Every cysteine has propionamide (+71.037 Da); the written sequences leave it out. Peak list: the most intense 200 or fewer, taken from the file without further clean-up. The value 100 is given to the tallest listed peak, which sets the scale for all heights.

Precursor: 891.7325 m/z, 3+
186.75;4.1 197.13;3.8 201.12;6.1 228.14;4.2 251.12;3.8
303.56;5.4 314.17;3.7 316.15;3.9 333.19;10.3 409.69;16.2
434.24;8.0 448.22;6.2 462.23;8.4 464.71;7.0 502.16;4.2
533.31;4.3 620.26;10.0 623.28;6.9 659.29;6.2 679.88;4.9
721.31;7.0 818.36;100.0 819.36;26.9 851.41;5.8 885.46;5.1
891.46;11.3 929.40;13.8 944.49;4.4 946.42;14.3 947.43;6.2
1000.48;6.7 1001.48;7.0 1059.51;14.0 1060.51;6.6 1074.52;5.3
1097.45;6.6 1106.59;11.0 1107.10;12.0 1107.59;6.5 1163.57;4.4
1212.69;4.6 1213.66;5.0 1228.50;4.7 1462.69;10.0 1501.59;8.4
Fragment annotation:
mz,ion
818.36,y8
819.36,y8 iso1
409.69,y8++
946.42,y9
1059.51,y10
929.40,y9-NH3
333.19,y3
620.26,y6
1501.59,b14
464.71,y9-H2O++
721.31,y7
623.28,b6
1060.51,y10 iso1
1097.45,b10
448.22,y4
947.43,y9 iso1
851.41,b8
1228.50,b11
316.15,SDL internal
251.12,a2
Call: MFSSGIDLMDMASDLLQPTGDDSAR, 0.99
Precursor mass error: -0.4 ppm; Backbone bonds with an ion: 12 of 24; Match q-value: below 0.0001; From protein: Delta(3,5)-Delta(2,4)-dienoyl-CoA isomerase, mitochondrial (ECH1, A0A3Q1LZE5); Protein positions: 177-201; Organism: Bos taurus; Order not shown by the fragments: M1-I6, D7-L8, M9-D10, A12-D14, G20-D21, S23-R25

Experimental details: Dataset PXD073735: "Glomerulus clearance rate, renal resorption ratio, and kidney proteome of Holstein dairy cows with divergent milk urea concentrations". Sample organism: Bos taurus. The sample: strain: German Holstein; material: kidney cortex and medulla; medium: total mixed ration, 15% crude protein. The digestion used trypsin. Spectra were acquired on Q Exactive HF.